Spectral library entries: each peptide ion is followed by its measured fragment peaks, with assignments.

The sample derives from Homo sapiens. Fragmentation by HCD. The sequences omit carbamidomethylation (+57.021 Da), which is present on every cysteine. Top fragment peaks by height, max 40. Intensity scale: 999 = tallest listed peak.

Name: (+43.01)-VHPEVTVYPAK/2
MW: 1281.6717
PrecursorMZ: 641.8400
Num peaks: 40
101.071 56
110.072 999 immonium H
120.081 61
129.102 268 y1-H2O
130.086 129 y1-NH3
136.076 282 immonium Y
141.102 60 int(PA-CO)
147.113 263 y1
166.061 157
169.097 64 int(PA)
175.119 107
183.113 78
200.139 58 y2-H2O
201.123 71 y2-NH3
209.139 124
218.150 98 y2
220.107 106
227.102 129 int(PE)
237.134 229
262.085 103
280.140 376 b2
282.181 96
315.203 383 y3
326.171 152 int(PEV)
337.150 93
400.267 72
409.207 87
427.218 67 int(PEVT)
478.267 186 y4
484.325 129
508.277 97
526.287 75 int(PEVTV)
599.354 58
671.336 59
689.352 71 int(PEVTVY)
787.406 81 b7-H2O
911.530 82
924.563 139
968.488 58 b8
1003.546 224 y9
ID confidence: high

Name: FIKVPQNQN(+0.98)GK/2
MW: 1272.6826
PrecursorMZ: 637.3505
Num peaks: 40
110.071 85
120.081 188 immonium F
129.102 999 y1-H2O
130.086 70 y1-NH3
136.076 53
147.113 103 y1
175.119 122
183.149 58
199.181 101
204.134 107 y2
226.119 76 int(PQ)
228.170 33 int(KV)
232.140 38
233.165 375 a2
234.145 53
242.186 43 int(IK)
256.166 48
261.160 72 b2
319.161 68 y3
340.161 55 int(PQN)
341.254 31 int(IKV)
369.250 63
373.208 31
389.255 46 b3
430.193 33 y4-NH3
468.220 72 int(PQNQ)
470.312 52 b4-H2O
488.323 227 b4
561.262 121 y5
583.247 167 int(PQNQN(+0.98))
609.381 36
672.294 31 y6-NH3
689.323 39 y6
751.337 32
768.363 66
769.347 70 y7-NH3
786.374 680 y7
885.442 136 y8
918.434 59
1013.538 83 y9
ID confidence: very high